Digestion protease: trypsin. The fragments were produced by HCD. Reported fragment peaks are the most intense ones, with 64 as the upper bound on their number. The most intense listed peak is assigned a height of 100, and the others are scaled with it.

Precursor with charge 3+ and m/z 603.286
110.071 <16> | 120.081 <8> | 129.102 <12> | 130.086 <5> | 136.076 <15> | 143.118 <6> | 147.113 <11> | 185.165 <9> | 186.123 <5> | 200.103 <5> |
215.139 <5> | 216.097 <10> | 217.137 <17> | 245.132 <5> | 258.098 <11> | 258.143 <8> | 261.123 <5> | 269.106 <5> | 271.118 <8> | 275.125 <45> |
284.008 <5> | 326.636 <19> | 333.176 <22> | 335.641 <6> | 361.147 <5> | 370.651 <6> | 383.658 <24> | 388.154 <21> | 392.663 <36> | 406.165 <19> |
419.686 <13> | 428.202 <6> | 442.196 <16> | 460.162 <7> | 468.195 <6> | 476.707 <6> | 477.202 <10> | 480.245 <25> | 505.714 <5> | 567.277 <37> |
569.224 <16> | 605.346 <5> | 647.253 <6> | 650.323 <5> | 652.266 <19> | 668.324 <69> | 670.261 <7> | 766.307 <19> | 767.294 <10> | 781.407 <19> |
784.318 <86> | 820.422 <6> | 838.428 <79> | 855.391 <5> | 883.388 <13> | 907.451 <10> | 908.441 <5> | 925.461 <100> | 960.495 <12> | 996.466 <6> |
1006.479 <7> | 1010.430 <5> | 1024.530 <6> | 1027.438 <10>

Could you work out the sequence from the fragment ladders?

For precursor m/z 603.286 and charge 3+: neutral mass 1806.836 Da.

Starting from water plus a proton (19.018), the y series reads from the C-terminus:
y1 147.113: +128.095 = K
y ion 333.176: +186.063 = a gap consistent with W, or A + D, or E + G
y ion 480.245: +147.069 = F
y ion 567.277: +87.032 = S
y ion 668.324: +101.047 = T
y ion 781.407: +113.083 = L/I
y ion 838.428: +57.021 = G
y ion 925.461: +87.033 = S
y ion 1024.530: +99.069 = V
From the final y ion to the whole peptide (MH+): 783.31 = residues left unassigned

b-ion series, N-terminus onward, starting at 1.007 (a proton):
b2 275.125: +274.118 = a gap consistent with H + H
b3 406.165: +131.040 = M
b4 569.224: +163.059 = Y
b6 784.318: +215.094 = a gap consistent with N + T, or Q + S
b7 883.388: +99.070 = V
b9 1027.438: +144.050 = a gap consistent with G + S

That gives {274.118}MY{215.094}VSGLTSF{186.063}K; these steps do not settle the rest. Any L could be I.

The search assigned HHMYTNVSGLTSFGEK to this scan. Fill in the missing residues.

274.118 Da is HH, whose residues add up to 274.118.
215.094 Da is TN, whose residues add up to 215.091.
186.063 Da is GE, whose residues add up to 186.064.
Calculated mass 1806.836 Da; observed 1806.836 Da.

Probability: 0.99
Assigned peaks: 147.113 is y1, 333.176 is y3, 480.245 is y4, 567.277 is y5, 668.324 is y6, 781.407 is y7, 838.428 is y8, 925.461 is y9, 1024.530 is y10, 275.125 is b2, 406.165 is b3, 569.224 is b4, 335.641 is b5(2+), 784.318 is b6, 392.663 is b6(2+), 883.388 is b7, 442.196 is b7(2+), 1027.438 is b9, 129.102 is y1-18, 130.086 is y1-17, 258.143 is y2-18, 820.422 is y8-18, 907.451 is y9-18, 908.441 is y9-17, 388.154 is b3-18, 652.266 is b5-18, 326.636 is b5-18(2+), 766.307 is b6-18, 767.294 is b6-17, 383.658 is b6-18(2+), 476.707 is b8-18(2+), 477.202 is b8-17(2+), 505.714 is b9-17(2+), 855.391 is a7, 215.139 is internal LT, 216.097 is internal TN, 269.106 is internal HM, 110.071 is immonium H, 120.081 is immonium F, 136.076 is immonium Y